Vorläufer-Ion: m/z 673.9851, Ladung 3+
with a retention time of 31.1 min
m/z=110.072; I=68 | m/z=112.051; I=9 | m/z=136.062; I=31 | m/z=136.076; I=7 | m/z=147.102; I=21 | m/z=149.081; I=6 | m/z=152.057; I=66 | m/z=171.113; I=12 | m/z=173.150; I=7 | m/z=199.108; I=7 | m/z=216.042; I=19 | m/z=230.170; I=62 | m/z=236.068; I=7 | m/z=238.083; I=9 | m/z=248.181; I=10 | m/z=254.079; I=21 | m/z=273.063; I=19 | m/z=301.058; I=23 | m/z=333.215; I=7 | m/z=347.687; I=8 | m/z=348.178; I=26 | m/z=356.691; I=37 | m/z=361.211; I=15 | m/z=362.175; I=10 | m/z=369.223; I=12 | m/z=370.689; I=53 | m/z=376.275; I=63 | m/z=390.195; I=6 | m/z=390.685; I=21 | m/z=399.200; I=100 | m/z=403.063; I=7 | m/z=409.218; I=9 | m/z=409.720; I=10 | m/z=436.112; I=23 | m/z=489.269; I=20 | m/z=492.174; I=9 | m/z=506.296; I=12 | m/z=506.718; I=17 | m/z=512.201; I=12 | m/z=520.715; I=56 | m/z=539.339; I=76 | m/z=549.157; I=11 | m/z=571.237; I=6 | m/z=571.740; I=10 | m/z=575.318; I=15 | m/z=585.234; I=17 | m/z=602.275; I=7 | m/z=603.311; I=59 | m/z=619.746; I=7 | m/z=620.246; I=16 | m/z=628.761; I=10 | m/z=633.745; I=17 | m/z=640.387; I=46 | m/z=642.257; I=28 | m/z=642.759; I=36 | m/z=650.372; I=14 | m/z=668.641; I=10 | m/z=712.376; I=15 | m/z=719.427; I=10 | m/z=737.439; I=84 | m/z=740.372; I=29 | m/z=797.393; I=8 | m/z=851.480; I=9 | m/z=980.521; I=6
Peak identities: 376.275 is y1 +K(+229.16) | 539.339 is y2 +Y | 640.387 is y3 +T | 737.439 is y4 +P | 369.223 is y4(2+) | 851.480 is y5 +N | 980.521 is y6 +E | 361.211 is b1 +(+229.16)-M | 489.269 is b2 +Q | 603.311 is b3 +N | 740.372 is b4 +H | 370.689 is b4(2+) | 797.393 is b5 +G | 399.200 is b5(2+) | 520.715 is b6(2+) +Y(+79.97) | 585.234 is b7(2+) +E | 642.257 is b8(2+) +N | 719.427 is y4-18 | 362.175 is b4-17(2+) | 390.195 is b5-18(2+) | 390.685 is b5-17(2+) | 512.201 is b6-17(2+) | 633.745 is b8-17(2+) | 333.215 is a1 | 575.318 is a3 | 712.376 is a4 | 171.113 is internal PT-28 | 199.108 is internal PT | 273.063 is internal GY(+79.97)-28 | 301.058 is internal GY(+79.97) | 110.072 is immonium H | 136.076 is immonium Y | 216.042 is immonium Y(ph) | 230.170 is cleaved tag | 642.759 is b8(2+) 13C
Best match: (+229.16)-MQNHGY(+79.97)ENPTYK(+229.16)
Posterior probability: 0.99
Elemental formula: C80[13C]8H133N20[15N]2O28PS | Monoisotopic mass: 2018.9327 Da | Share of listed intensity explained: 71% | Cleavages seen: 11 of 11 | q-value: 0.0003 | Protein's organism: Homo sapiens | Neutral mass: 2018.933 Da | Residues whose order the peaks leave open: none

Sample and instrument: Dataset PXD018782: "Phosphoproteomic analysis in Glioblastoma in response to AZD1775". Source organism: Homo sapiens. Experimental condition: strain: patient-derived xenograft line GBM84; material: glioblastoma xenograft tumour tissue; health: glioblastoma; method: TMT6plex labelling. Enzymatic digestion was performed using trypsin. The method of fragmentation was HCD.